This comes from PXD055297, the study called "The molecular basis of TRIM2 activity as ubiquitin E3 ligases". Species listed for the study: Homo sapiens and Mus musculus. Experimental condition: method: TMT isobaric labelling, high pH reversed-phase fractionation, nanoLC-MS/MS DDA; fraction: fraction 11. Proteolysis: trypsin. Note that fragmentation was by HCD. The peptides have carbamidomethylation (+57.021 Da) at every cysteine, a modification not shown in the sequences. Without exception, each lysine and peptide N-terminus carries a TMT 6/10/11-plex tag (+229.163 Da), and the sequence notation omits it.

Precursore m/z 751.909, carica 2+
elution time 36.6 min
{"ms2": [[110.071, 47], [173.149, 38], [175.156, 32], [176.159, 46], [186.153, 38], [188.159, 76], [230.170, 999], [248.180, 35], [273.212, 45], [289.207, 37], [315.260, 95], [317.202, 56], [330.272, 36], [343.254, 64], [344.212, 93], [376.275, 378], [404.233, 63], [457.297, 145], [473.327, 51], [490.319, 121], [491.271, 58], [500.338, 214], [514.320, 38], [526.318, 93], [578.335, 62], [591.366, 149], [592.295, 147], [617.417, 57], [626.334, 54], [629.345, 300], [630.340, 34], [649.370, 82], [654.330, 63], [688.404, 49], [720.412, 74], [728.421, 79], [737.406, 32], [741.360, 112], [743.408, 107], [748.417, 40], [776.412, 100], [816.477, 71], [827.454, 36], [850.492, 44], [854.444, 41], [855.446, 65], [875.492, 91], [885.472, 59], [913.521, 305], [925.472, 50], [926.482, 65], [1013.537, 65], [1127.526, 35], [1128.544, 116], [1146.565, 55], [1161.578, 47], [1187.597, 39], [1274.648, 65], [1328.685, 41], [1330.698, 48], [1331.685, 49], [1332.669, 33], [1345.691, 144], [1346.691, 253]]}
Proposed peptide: SSSYSLASDK - 0.99
Mods: only the fixed ones
Elemental formula: C59[13C]8H109N13[15N]2O23
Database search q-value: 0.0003
From protein: Protein TASOR 2 (Tasor2, Q5DTT3)
Measured neutral mass: 1501.803 Da
Order taken from the database: S8-D9
Labelled peaks:
  230.170 tag ion
  289.207 a_1
  317.202 b_1
  376.275 y_1
  404.233 b_2
  491.271 b_3
  578.335 y_3
  626.334 a_4
  649.370 y_4
  654.330 b_4
  741.360 b_5
  854.444 b_6
  925.472 b_7
  1127.526 b_9
Probably co-isolated: LGNDFHTNK [z=2] - y_2 490.319, b_3 514.320, y_3 591.366, b_4 629.345, y_4 728.421, b_5 776.412, y_5 875.492, y_8 1161.578